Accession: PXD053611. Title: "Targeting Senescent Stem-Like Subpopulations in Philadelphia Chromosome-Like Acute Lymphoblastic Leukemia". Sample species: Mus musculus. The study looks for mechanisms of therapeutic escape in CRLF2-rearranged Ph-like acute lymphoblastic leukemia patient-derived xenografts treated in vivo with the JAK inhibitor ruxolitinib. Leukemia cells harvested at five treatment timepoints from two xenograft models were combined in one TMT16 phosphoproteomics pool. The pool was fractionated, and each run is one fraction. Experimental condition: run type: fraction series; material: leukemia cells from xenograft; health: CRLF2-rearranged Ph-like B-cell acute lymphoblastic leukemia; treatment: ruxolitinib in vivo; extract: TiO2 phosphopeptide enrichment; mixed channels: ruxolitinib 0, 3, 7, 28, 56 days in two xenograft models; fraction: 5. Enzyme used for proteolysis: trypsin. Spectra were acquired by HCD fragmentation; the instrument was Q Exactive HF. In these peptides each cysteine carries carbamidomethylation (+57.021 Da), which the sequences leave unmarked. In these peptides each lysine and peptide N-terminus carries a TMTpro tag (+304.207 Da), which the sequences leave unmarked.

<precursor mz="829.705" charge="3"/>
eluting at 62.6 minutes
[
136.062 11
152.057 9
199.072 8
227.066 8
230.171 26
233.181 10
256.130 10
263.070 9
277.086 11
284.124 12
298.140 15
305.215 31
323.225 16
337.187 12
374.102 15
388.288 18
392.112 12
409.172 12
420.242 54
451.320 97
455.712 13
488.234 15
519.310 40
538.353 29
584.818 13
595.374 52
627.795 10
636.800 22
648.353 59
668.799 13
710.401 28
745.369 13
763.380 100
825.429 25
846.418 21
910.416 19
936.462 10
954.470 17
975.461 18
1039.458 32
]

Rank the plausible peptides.
DVEDM(+15.99)ELS(+79.97)DVEDDGSK
Estimated confidence: secure

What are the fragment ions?
b4 at 763.380, y1 at 451.320, b3 at 648.353, b1 at 420.242, y3 at 595.374, b2 at 519.310, b6 at 1039.458, whole tag at 305.215, y2 at 538.353, y4 at 710.401, y5 at 825.429, b5-CH4SO at 846.418, b5 at 910.416, b6-CH4SO at 975.461, y6 at 954.470, internal EDM(+15.99)-H2O at 374.102, b4-H2O at 745.369, internal EDM(+15.99) at 392.112, internal M(+15.99)E at 277.086, y6-H2O at 936.462, internal DM(+15.99) at 263.070

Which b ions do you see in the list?
b1, b2, b3, b4, b5 and b6.